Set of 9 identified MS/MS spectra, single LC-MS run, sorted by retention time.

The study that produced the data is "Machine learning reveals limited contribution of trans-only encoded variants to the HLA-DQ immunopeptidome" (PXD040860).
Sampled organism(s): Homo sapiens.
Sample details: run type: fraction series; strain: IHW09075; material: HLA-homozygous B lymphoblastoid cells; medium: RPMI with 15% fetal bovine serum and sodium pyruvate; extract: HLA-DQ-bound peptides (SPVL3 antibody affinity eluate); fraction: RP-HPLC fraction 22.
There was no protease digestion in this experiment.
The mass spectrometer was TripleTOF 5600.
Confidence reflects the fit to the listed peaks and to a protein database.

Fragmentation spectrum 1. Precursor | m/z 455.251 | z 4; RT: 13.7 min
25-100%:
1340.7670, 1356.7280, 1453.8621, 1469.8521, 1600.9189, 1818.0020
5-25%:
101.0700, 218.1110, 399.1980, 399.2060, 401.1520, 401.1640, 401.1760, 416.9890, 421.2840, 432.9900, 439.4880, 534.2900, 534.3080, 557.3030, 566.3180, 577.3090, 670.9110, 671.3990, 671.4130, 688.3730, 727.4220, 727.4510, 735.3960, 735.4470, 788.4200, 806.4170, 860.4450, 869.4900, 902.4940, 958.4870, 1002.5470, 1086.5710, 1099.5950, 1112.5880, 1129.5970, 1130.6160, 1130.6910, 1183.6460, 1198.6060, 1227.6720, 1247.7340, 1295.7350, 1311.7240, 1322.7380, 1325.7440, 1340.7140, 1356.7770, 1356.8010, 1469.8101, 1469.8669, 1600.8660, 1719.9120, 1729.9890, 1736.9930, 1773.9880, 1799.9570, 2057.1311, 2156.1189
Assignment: KPVSKMRMATPLLM(+15.99)QA
Estimated confidence: 0.90
Close rivals: none close
PTMs: oxidation on M14; Organism: Homo sapiens
Fragment ions:
y_2 218.11
y_6 688.37
y_8 860.45
b_6 671.40
b_10 1130.62
b_11 1227.67
b_12 1340.77
b_13 1453.86
b_13^2+ 727.42
b_14 1600.87
b_14^3+ 534.29
y_10-18 1129.60
y_14-17^2+ 788.42
b_10-18 1112.59
b_10-17^2+ 557.30
b_12-18 1322.74
Q immonium 101.07

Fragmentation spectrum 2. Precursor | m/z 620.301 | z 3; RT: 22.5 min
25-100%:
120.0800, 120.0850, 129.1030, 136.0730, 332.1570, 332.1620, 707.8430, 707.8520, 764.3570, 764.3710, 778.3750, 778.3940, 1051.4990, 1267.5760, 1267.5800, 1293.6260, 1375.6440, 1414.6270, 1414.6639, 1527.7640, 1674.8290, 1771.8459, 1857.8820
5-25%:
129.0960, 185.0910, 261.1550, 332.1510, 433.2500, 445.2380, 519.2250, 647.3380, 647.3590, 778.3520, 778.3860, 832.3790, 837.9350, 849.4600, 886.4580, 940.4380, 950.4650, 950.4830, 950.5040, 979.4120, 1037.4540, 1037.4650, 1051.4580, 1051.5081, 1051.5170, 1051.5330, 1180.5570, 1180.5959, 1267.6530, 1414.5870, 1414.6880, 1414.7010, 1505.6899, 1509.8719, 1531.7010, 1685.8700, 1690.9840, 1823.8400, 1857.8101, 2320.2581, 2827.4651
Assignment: SPFLFSETTAMKCRSPG
Estimated confidence: 0.99
Close rivals: none close
PTMs: none; Organism: Homo sapiens
Fragment ions:
y_5 519.23
y_6 647.34
y_7 778.38
y_9 950.47
y_10 1051.50
y_11 1180.56
y_12 1267.58
y_13 1414.63
y_13^2+ 707.84
y_14 1527.76
y_14^2+ 764.37
y_15 1674.83
y_15^2+ 837.94
y_16 1771.85
y_16^2+ 886.46
b_2 185.09
b_3 332.16
b_4 445.24
y_8-17 832.38
internal ETT 332.15
F immonium 120.08

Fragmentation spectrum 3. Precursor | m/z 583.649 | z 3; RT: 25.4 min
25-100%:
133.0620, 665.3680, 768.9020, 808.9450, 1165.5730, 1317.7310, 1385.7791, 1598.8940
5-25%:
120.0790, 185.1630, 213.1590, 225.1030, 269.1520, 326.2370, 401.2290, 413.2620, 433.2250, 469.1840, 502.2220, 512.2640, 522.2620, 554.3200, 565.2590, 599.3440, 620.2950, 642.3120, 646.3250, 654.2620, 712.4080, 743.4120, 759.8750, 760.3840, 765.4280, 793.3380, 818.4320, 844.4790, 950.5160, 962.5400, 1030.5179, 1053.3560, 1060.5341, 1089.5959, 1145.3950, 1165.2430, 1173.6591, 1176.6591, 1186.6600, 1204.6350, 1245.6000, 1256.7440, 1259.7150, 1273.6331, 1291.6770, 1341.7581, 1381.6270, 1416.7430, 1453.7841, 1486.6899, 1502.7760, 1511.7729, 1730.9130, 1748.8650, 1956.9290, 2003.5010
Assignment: IVISDKMLRSLESGSN
Estimated confidence: 0.99
Close rivals: none close
PTMs: none; Organism: Homo sapiens
Fragment ions:
y_1 133.06
y_14^2+ 768.90
y_15^2+ 818.43
b_2 213.16
b_3 326.24
b_4 413.26
b_11 1256.74
b_12 1385.78
b_14^2+ 765.43
b_15^2+ 808.95
y_11-17 1204.64
y_14-18^2+ 759.88
y_14-17^2+ 760.38
b_14-18 1511.77
b_15-18 1598.89
a_2 185.16
internal MLR 401.23

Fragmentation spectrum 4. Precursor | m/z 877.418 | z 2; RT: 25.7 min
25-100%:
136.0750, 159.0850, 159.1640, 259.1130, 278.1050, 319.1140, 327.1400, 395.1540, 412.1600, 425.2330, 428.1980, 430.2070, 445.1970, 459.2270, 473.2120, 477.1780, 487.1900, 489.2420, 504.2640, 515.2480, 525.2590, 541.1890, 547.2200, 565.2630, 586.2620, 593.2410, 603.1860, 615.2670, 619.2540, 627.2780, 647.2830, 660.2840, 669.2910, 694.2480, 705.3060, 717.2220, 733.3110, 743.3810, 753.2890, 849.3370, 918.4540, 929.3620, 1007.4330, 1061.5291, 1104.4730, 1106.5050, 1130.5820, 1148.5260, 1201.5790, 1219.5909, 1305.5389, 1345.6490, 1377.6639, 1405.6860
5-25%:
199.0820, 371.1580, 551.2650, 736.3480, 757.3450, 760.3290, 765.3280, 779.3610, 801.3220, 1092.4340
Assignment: LVTEYHGNFSAWSGVS
Estimated confidence: 0.90
Close rivals: none close
PTMs: none; Organism: Homo sapiens
Fragment ions:
b_6 743.38
b_9 1061.53
b_10 1148.53
b_11 1219.59
b_12 1405.69
y_12-18^2+ 647.28
b_4-18 425.23
b_10-18 1130.58
b_11-18 1201.58
a_12 1377.66
Y immonium 136.08

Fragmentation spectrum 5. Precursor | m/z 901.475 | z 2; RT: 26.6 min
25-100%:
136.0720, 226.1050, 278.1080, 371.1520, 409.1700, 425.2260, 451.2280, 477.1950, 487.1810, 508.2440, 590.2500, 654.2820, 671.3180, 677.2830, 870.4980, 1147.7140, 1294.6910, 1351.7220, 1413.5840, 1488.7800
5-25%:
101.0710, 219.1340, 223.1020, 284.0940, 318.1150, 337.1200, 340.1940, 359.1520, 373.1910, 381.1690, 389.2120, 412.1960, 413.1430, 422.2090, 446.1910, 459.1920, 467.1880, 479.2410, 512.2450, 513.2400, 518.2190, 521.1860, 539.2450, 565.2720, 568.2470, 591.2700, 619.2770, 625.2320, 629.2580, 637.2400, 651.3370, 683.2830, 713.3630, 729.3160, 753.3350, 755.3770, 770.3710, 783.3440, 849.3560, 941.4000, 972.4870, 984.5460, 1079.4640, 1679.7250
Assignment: DVVHGFYNPAVSRIVE
Estimated confidence: 0.90
Close rivals: none close
PTMs: none; Organism: Homo sapiens
Fragment ions:
y_8 870.50
y_9 984.55
y_11 1294.69
y_12 1351.72
y_13 1488.78
b_4 451.23
b_5 508.24
b_11-18^2+ 591.27
b_13-17^2+ 713.36

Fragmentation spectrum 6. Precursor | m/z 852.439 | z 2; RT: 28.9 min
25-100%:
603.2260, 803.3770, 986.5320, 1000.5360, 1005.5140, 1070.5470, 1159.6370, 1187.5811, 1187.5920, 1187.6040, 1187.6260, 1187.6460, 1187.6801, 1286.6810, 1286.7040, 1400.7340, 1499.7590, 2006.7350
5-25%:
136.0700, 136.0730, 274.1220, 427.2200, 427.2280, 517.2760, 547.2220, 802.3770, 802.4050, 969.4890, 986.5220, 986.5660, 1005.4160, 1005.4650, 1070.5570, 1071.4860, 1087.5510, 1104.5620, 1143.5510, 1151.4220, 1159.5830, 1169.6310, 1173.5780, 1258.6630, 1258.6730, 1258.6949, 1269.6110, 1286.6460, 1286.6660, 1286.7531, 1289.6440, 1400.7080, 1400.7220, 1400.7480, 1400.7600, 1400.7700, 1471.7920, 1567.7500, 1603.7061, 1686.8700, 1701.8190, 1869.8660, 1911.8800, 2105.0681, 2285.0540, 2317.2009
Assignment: DWIVDRTTTVVNVEG
Estimated confidence: 0.90
Close rivals: none close
PTMs: none; Organism: Homo sapiens
Fragment ions:
y_5 517.28
y_12 1289.64
b_10 1187.60
b_11 1286.68
b_12 1400.72
b_13 1499.76
y_11-17 1173.58
b_8-18 969.49
b_9-18 1070.55
b_9-17 1071.49
b_10-18 1169.63
b_11-17 1269.61
a_2 274.12
a_11 1258.67
a_13 1471.79

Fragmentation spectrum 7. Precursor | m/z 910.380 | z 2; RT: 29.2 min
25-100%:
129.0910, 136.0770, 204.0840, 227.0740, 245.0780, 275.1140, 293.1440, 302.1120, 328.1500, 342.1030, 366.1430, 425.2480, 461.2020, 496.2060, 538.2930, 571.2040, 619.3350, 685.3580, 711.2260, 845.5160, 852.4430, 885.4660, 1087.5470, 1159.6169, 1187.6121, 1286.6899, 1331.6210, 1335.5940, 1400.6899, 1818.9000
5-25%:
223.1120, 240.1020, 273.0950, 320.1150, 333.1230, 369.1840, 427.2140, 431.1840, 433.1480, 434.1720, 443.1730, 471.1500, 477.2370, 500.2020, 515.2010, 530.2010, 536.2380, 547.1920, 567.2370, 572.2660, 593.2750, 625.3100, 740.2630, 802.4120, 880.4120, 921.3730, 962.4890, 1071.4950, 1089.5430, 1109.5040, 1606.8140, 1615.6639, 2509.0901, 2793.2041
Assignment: EDDEDEDSTVFDIKY
Estimated confidence: 0.90
Close rivals: none close
PTMs: none; Organism: Homo sapiens
Fragment ions:
y_4 538.29
y_5 685.36
y_7 885.47
y_9 1087.55
y_11 1331.62
b_2 245.08
y_2-17 293.14
b_2-18 227.07
b_3-18 342.10
b_4-18 471.15
Y immonium 136.08

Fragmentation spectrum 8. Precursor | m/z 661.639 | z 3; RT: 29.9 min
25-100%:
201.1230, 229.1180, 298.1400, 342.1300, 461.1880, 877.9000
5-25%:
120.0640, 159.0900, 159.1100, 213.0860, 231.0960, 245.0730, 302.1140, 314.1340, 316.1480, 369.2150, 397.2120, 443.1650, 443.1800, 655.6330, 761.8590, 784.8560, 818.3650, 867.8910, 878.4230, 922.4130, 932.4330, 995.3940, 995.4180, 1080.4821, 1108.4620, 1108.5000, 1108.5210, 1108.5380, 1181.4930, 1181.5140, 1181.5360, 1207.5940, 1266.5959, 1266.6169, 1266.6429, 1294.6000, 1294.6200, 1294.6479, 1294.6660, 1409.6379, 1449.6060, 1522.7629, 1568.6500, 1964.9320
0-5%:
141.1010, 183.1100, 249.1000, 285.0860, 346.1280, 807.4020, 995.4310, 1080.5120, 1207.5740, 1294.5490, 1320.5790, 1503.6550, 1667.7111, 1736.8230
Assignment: DLSVWDYAHQHGIPDET
Estimated confidence: 0.90
Close rivals: none close
PTMs: none; Organism: Homo sapiens
Fragment ions:
y_1 120.06
y_2 249.10
y_4 461.19
y_13 1568.65
y_13^2+ 784.86
y_14 1667.71
y_15^2+ 877.90
b_2 229.12
b_3 316.15
b_12 1409.64
b_13 1522.76
b_13^2+ 761.86
b_15^2+ 867.89
b_16^2+ 932.43
y_2-18 231.10
y_3-18 346.13
y_4-18 443.18
y_8-18 878.42
y_15-18 1736.82
b_3-18 298.14
b_4-18 397.21
a_2 201.12
p-18^3+ 655.63
internal PD 213.09
internal DE 245.07
internal WD 302.11
internal PDE 342.13
W immonium 159.09

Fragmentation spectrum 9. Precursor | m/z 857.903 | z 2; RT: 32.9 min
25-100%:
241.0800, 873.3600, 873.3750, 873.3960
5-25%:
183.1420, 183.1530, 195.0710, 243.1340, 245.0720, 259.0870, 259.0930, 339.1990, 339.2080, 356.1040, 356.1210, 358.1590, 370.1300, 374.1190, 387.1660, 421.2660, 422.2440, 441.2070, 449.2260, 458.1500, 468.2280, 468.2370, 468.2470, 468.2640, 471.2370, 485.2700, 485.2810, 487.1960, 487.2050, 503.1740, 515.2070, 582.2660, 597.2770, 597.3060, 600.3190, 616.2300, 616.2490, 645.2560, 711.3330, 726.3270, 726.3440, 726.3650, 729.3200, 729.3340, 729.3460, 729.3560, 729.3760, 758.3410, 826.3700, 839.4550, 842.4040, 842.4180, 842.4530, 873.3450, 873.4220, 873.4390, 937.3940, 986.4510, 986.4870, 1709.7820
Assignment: EEDIEIIPIQEEEE
Estimated confidence: 0.90
Close rivals: none close
PTMs: none; Organism: Homo sapiens
Fragment ions:
y_7 873.38
b_2 259.09
b_3 374.12
b_4 487.21
b_5 616.25
b_6 729.33
b_7 842.42
b_2-18 241.08
b_3-18 356.10
b_6-18 711.33
internal PIQ 339.21
internal EDI 358.16
internal PIQE 468.25
internal PIQEEE 726.33